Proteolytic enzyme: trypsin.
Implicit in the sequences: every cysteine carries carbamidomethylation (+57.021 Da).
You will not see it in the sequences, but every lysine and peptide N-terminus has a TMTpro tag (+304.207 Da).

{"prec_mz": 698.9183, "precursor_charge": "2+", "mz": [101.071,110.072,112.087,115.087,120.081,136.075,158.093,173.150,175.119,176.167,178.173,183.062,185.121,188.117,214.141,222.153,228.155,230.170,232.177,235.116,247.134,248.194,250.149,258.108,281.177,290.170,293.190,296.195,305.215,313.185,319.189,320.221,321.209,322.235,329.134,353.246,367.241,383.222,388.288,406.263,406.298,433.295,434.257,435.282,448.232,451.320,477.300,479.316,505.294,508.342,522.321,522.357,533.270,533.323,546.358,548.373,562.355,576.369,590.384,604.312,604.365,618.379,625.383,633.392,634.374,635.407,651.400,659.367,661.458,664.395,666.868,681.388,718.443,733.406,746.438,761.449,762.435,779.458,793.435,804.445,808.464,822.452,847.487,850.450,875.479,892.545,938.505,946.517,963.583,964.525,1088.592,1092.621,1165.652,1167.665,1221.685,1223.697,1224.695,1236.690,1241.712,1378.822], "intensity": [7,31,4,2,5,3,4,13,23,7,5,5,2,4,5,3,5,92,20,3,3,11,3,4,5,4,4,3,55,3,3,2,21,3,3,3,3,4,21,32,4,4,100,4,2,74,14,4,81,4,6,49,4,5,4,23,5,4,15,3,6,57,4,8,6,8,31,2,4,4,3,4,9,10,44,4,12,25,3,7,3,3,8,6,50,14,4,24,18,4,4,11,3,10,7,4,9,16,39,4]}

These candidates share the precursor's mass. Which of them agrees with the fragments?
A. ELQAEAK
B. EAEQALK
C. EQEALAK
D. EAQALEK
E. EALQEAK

Option E. b and y ions matched: 8 for A, 6 for B, 6 for C, 6 for D and 12 for E.

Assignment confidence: very strong, 99%
Explained peaks:
ion	m/z
y1	451.320
y2	522.357
y3	651.400
y4	779.458
y5	892.545
y6	963.583
b1	434.257
b2	505.294
b3	618.379
b4	746.438
b5	875.479
b6	946.517
y3-H2O	633.392
y3-NH3	634.374
y4-H2O	761.449
y4-NH3	762.435
a1	406.263
a2	477.300
a3	590.384
a4	718.443
a5	847.487
int QE	258.108
int ALQ	313.185
imm(Q)	101.071
tag ion	305.215